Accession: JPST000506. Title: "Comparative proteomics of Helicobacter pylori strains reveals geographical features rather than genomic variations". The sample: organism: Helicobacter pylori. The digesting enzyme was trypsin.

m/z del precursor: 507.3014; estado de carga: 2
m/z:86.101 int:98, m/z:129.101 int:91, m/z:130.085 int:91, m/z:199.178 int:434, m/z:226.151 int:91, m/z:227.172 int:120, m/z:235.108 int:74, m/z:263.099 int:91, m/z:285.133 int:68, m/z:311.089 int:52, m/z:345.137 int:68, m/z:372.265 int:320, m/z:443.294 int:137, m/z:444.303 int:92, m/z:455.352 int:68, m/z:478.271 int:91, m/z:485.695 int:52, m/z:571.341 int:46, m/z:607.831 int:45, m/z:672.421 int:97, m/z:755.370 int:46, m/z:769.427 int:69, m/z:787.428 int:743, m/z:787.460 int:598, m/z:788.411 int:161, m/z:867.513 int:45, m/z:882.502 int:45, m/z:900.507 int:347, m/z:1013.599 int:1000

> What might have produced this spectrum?
- LLDTQAPKK (confidence 99%)

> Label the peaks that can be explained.
| m/z | ion |
|---|---|
| 372.27 | y3 |
| 443.29 | y4 |
| 571.34 | y5 |
| 672.42 | y6 |
| 787.43 | y7 |
| 900.51 | y8 |
| 227.17 | b2 |
| 867.51 | b8 |
| 129.10 | y1-H2O |
| 130.09 | y1-NH3 |
| 769.43 | y7-H2O |
| 882.50 | y8-H2O |
| 199.18 | a2 |
| 1013.60 | precursor |
| 226.15 | int. PK |
| 345.14 | int. DTQ |

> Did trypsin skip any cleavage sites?
Missed cleavages: 1; C-terminal to K8.

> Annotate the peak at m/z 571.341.
m/z 571.341 corresponds to y5, i.e. the last 5 residues (QAPKK), charge 1+.